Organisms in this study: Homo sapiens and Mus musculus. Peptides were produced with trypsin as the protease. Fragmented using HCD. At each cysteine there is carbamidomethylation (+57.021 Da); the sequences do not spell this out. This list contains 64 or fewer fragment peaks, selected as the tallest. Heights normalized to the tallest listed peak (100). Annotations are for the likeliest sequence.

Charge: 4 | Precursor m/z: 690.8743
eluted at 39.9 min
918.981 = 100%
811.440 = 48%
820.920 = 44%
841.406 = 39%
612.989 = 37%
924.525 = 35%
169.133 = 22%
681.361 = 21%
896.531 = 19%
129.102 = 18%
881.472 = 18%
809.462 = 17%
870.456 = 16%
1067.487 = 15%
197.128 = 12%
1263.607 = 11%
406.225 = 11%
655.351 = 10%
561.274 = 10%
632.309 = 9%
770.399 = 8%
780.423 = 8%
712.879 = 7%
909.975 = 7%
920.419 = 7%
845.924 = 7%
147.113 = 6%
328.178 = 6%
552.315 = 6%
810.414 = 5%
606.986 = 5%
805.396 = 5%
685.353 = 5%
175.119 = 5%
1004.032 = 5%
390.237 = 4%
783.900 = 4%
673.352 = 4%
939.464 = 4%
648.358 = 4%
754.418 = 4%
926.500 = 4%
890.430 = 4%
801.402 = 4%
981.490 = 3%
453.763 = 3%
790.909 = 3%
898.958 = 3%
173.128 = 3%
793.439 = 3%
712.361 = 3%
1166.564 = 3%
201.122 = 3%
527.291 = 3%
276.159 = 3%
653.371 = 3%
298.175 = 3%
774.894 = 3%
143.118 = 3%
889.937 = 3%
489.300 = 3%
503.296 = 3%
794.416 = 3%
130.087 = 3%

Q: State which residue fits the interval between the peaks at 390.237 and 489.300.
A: Here the gap is 99.063, a match for valine (V) with its residue mass of 99.068.

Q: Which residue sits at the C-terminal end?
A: Lysine [K].

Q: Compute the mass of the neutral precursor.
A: A neutral mass of 2759.468 Da follows from (m/z − 1.00728) × 4.

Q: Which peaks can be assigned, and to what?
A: {"147.113": "y1 +K", "390.237": "y4 +TAA", "489.300": "y5 +V", "648.358": "y13(2+)", "712.879": "y14(2+) +E", "770.399": "y15(2+) +D", "820.920": "y16(2+) +T", "870.456": "y17(2+) +V", "918.981": "y18(2+) +P", "612.989": "y18(3+)", "1004.032": "y20(2+) +GI", "527.291": "b4", "655.351": "b5 +Q", "328.178": "b5(2+)", "754.418": "b6 +V", "811.440": "b7 +G", "406.225": "b7(2+)", "924.525": "b8 +I", "129.102": "y1-18", "130.087": "y1-17", "201.122": "y2-17", "909.975": "y18-18(2+)", "793.439": "b7-18", "794.416": "b7-17", "453.763": "b8-18(2+)", "552.315": "b10-17(2+)", "896.531": "a8", "169.133": "int. PV-28", "197.128": "int. PV", "298.175": "int. PVT"}

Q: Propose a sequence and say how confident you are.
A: QRELQVGIPVTDEAGQRLGHSVTAAK
Estimated confidence: 99%